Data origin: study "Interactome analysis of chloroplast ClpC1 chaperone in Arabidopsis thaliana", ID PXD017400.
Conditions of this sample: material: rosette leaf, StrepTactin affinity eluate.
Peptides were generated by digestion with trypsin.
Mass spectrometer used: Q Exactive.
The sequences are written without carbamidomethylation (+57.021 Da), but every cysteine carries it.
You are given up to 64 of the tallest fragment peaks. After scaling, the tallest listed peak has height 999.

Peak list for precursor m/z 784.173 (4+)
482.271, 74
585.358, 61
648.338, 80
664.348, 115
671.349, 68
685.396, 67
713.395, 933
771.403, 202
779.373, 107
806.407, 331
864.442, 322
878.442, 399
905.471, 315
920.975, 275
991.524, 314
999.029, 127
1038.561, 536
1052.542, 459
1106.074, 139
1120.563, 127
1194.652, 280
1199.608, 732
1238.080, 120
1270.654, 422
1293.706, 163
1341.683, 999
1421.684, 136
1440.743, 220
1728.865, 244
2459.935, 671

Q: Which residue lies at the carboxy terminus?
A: Arginine [R].

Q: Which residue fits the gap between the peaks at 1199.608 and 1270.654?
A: Subtraction gives 71.046, which matches the residue mass of alanine (A) (71.037).

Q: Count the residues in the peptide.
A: It has 29 residues.

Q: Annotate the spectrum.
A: 648.338: y5, 671.349: y12++, 685.396: a6, 713.395: b6, 771.403: y14++, 806.407: y7, 864.442: y16++, 905.471: y8, 920.975: y17++, 999.029: y19++, 1038.561: b9, 1052.542: y9, 1106.074: y21++, 1194.652: b11, 1199.608: y10, 1270.654: y11, 1293.706: b12, 1341.683: y12, 1440.743: y13

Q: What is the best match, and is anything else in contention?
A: LRDLSQPIDVGVLDATVAAFFVTGSKEER (prob. 99%)

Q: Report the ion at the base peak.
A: You are looking at y12 at m/z 1341.683, which corresponds to the last 12 residues (AAFFVTGSKEER), charge 1+.